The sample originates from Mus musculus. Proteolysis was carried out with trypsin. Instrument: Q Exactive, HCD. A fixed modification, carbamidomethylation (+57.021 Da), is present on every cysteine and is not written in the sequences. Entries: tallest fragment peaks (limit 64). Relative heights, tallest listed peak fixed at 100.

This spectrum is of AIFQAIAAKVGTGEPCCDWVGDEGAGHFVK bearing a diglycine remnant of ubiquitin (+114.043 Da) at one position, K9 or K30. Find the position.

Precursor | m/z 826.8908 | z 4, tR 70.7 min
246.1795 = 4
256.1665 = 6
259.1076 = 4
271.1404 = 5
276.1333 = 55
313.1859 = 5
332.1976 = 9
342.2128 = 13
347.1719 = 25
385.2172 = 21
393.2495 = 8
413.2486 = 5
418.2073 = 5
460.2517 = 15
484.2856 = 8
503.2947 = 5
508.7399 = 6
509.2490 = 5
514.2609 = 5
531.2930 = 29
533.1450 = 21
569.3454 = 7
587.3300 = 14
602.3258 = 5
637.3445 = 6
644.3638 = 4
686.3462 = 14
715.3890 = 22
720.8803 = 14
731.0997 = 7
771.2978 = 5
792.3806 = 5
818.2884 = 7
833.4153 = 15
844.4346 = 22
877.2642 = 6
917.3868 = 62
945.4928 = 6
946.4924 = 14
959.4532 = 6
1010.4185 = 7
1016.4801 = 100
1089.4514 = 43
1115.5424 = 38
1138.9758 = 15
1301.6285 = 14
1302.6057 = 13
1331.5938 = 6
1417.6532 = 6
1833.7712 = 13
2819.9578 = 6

The modification sits at K9, so the peptide is AIFQAIAAK(+114.04)VGTGEPCCDWVGDEGAGHFVK. K9, not K30, is consistent with y10 at 1016.4801, y20++ at 1089.4514 and y11 at 1115.5424.

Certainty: 99%
Ion assignments: 246.1795 (y2), 393.2495 (y3), 587.3300 (y5), 715.3890 (y7), 844.4346 (y8), 959.4532 (y9), 1016.4801 (y10), 508.7399 (y10++), 1115.5424 (y11), 1301.6285 (y12), 1833.7712 (y16), 917.3868 (y16++), 1010.4185 (y18++), 1089.4514 (y20++), 1138.9758 (y21++), 332.1976 (b3), 460.2517 (b4), 531.2930 (b5), 514.2609 (b5-NH3), 503.2947 (a5), 256.1665 (AIA internal), 276.1333 (FQ internal), 313.1859 (QAI internal), 342.2128 (K(+114.04)V internal), 347.1719 (FQA internal), 385.2172 (AAK(+114.04) internal), 413.2486 (AK(+114.04)V internal), 484.2856 (AAK(+114.04)V internal), 533.1450 (PCCD internal)